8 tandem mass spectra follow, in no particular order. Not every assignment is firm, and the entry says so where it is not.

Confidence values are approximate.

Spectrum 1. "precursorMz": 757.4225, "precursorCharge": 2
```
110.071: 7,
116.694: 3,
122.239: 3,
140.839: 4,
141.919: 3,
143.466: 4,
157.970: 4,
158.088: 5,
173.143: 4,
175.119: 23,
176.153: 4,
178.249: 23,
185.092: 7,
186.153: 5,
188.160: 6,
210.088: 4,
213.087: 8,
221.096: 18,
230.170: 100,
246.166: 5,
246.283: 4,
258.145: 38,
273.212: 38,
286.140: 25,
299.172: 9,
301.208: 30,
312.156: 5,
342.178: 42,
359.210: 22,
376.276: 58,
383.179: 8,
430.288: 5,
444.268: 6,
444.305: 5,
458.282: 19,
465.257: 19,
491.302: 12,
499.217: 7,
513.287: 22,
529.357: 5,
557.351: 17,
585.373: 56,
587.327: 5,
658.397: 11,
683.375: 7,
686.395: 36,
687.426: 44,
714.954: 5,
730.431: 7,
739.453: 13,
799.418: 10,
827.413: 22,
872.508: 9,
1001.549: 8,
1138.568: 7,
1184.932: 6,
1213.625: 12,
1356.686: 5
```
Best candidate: (+229.16)-APDEGGAPVDK(+229.16)
Reliability: good
Competing matches: -
Interpreted peaks:
230.170: whole tag
376.276: y1+
687.426: y4+
273.212: a1+
301.208: b1+
513.287: b3+
827.413: b7+
1213.625: y10+
491.302: y2+
799.418: a7+
872.508: y7+
1001.549: y8+
1138.568: b10+
312.156: internal-PVD

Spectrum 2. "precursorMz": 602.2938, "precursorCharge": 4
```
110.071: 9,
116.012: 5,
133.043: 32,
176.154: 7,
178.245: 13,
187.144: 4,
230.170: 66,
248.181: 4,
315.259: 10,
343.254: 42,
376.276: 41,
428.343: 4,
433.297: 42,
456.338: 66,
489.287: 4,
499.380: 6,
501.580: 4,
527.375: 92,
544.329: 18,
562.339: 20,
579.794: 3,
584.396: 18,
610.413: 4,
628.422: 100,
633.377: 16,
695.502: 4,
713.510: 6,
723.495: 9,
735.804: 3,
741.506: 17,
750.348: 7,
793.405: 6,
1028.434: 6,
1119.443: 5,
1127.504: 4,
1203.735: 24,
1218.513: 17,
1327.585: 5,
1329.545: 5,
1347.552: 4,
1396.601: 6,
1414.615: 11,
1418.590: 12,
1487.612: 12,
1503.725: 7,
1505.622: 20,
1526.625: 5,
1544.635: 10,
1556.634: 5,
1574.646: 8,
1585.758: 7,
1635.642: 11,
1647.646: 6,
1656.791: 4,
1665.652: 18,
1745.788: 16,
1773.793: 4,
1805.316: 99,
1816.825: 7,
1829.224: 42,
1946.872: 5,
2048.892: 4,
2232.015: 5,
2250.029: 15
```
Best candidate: no confident match

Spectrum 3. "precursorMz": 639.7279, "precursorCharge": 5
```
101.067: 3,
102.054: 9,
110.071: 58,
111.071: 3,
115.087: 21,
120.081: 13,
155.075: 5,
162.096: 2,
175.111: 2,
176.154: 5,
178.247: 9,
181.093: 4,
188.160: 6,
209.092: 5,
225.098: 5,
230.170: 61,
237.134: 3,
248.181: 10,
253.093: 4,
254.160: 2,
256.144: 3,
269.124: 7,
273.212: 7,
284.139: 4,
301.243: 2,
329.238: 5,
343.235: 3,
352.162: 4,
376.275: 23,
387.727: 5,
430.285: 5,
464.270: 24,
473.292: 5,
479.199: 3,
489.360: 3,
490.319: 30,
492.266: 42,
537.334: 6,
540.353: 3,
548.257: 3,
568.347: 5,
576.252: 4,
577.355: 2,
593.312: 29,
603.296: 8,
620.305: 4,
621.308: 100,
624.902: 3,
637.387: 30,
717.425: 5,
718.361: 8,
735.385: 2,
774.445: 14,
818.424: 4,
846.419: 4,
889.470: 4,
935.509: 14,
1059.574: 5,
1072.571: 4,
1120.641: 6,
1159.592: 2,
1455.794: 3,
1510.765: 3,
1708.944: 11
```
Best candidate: (+229.16)-DFEPQPGNM(+15.99)SHPRPWLGLDHFNK(+229.16) selected as M+1
Reliability: tentative
Competing matches: (+229.16)-DFEPQP(+15.99)GNMSHPRPWLGLDHFNK(+229.16) selected as M+1 - tentative
Interpreted peaks (first sequence):
621.308: b3+
230.170: whole tag
110.071: imm. H
492.266: b2+
490.319: y2+
637.387: y3+
593.312: a3+
464.270: a2+
376.275: y1+
774.445: y4+
120.081: imm. F
1708.944: y12+
102.054: imm. E
603.296: b3-H2O+
718.361: b4+
269.124: internal-PGN
387.727: y4++
225.098: internal-SH
473.292: y2-NH3+
1059.574: y7+
889.470: y5+
846.419: b5+
284.139: internal-PW
253.093: internal-DH
818.424: a5+
256.144: internal-PW-CO
1455.794: y10+
254.160: internal-PR

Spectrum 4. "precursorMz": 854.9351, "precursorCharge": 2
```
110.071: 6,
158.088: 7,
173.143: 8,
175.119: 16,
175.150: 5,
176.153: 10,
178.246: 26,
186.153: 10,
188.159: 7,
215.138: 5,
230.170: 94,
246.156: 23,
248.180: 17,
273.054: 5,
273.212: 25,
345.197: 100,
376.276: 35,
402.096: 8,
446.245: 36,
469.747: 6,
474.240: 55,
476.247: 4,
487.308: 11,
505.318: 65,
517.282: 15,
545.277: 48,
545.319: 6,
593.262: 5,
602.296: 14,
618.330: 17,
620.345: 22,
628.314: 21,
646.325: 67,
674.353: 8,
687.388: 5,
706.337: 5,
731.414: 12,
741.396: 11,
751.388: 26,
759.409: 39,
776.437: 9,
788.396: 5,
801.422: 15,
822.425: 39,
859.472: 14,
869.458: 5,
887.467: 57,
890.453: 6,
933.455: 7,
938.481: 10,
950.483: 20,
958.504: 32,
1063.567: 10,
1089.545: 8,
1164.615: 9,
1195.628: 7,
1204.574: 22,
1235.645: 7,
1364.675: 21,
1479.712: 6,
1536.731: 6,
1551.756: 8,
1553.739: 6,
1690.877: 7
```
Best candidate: (+229.16)-DEATLQAMDEK(+229.16)
Reliability: good
Competing matches: -
Interpreted peaks:
345.197: b1+
230.170: whole tag
646.325: b4+
505.318: y2+
887.467: b6+
474.240: b2+
545.277: b3+
822.425: y5+
759.409: b5+
446.245: a2+
376.276: y1+
958.504: b7+
751.388: y4+
1204.574: b9+
620.345: y3+
628.314: b4-H2O+
950.483: y6+
618.330: y9++
517.282: a3+
859.472: a6+
731.414: a5+
741.396: b5-H2O+
487.308: y2-H2O+
1063.567: y7+
1164.615: y8+
1089.545: b8+
933.455: y6-NH3+
1235.645: y9+
869.458: b6-H2O+
215.138: internal-TL

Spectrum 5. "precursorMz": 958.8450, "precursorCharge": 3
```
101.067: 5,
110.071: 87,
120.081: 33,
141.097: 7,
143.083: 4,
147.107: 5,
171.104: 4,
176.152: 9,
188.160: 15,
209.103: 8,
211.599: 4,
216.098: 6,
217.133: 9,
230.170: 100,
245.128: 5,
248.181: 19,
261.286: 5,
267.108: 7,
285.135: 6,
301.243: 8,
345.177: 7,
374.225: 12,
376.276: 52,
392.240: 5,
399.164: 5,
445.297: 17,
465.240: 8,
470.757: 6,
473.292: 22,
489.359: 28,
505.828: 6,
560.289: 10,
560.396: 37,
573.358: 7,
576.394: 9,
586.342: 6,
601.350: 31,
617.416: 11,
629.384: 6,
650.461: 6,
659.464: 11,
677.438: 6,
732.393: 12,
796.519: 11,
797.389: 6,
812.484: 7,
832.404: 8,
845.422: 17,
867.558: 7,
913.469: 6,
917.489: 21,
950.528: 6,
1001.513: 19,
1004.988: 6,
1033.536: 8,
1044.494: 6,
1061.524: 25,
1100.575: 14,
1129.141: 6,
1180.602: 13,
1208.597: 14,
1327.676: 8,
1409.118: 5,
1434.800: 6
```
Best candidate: (+229.16)-SGVQMNTNFFHESGLEAHVALK(+229.16)
Reliability: good
Competing matches: -
Interpreted peaks:
230.170: whole tag
110.071: imm. H
376.276: y1+
560.396: y3+
120.081: imm. F
601.350: b4+
489.359: y2+
1061.524: b8+
473.292: b3+
445.297: a3+
1208.597: b9+
1180.602: a9+
732.393: b5+
374.225: b2+
659.464: y4+
796.519: y5+
209.103: internal-AH
1033.536: a8+
267.108: internal-HE
867.558: y6+
573.358: a4+
216.098: internal-NT
285.135: internal-FH
1044.494: b8-NH3+

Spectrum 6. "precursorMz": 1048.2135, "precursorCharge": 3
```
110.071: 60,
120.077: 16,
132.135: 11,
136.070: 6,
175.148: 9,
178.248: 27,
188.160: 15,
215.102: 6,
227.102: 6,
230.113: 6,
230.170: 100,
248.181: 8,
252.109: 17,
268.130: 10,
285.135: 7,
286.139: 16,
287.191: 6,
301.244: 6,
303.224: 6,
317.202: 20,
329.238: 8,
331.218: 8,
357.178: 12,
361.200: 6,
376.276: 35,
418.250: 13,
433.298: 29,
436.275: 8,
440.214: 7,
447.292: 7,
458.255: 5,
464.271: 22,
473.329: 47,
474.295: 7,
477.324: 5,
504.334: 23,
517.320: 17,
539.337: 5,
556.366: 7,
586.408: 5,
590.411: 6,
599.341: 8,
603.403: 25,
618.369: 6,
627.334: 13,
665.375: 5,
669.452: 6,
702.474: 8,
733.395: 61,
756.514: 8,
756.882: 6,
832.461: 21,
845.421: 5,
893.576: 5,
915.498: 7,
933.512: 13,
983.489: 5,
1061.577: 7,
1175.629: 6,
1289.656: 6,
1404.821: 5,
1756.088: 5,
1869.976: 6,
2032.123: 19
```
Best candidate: (+229.16)-TSVTDVTQNNFHNYFGGSEIVVAGK(+229.16)
Reliability: firm
Competing matches: -
Interpreted peaks:
230.170: whole tag
733.395: b5+
110.071: imm. H
376.276: y1+
433.298: y2+
603.403: y4+
504.334: y3+
832.461: b6+
517.320: b3+
418.250: b2+
933.512: b7+
331.218: b1+
702.474: y5+
1061.577: b8+
915.498: b7-H2O+
303.224: a1+
1289.656: b10+
618.369: b4+

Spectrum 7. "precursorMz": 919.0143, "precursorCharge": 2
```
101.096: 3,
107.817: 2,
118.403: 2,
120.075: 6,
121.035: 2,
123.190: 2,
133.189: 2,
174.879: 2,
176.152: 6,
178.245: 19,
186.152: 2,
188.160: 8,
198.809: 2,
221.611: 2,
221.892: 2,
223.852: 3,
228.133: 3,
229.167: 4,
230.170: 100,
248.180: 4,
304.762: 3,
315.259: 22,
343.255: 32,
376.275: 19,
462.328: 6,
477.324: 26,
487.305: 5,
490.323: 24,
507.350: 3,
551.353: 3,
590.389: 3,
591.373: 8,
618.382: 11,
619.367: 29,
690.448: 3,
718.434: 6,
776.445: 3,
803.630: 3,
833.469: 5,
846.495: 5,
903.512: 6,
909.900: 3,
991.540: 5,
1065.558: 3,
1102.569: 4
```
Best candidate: (+229.16)-LFQ(+0.98)VQGTGANNTK(+229.16)
Reliability: firm
Competing matches: -
Interpreted peaks:
230.170: whole tag
343.255: b1+
619.367: b3+
477.324: y2+
490.323: b2+
315.259: a1+
376.275: y1+
591.373: y3+
462.328: a2+
718.434: b4+
903.512: b6+
846.495: b5+
991.540: y8+
833.469: y6+
1102.569: y9-NH3+
228.133: internal-VQ
776.445: y5+

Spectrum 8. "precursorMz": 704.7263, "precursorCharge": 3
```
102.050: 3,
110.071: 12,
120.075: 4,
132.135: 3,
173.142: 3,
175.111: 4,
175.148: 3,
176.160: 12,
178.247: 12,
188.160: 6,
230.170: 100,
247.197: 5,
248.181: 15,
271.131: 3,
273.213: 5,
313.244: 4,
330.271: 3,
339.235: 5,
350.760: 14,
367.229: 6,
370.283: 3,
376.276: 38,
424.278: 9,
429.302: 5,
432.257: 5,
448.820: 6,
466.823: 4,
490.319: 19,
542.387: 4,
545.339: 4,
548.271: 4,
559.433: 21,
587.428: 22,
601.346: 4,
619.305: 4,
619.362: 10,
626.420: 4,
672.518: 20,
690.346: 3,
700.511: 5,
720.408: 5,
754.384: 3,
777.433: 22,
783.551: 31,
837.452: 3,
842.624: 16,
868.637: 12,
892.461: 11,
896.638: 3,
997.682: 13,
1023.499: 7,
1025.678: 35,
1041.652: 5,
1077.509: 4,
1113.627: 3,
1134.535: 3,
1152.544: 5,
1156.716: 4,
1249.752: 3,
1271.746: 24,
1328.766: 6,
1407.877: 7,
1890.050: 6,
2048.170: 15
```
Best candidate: (+229.16)-K(+229.16)LM(+15.99)IEMDGTENK(+229.16)
Reliability: firm
Competing matches: -
Interpreted peaks:
230.170: whole tag
376.276: y1+
1025.678: b5-CH4SO+
783.551: b3-CH4SO+
1271.746: b7-CH4SO+
777.433: y5+
587.428: b1+
559.433: a1+
672.518: a2+
490.319: y2+
350.760: b2++
892.461: y6+
619.362: y3+
424.278: b3++
1023.499: y7+
1328.766: b8-CH4SO+
1152.544: y8+
700.511: b2+
720.408: y4+
545.339: b5++
601.346: y3-H2O+
1156.716: b6-CH4SO+
1134.535: y8-H2O+
896.638: b4-CH4SO+

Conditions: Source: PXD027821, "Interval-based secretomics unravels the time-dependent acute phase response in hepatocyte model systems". The specimen is from Homo sapiens. Enzyme: trypsin. Spectrometer: Q Exactive.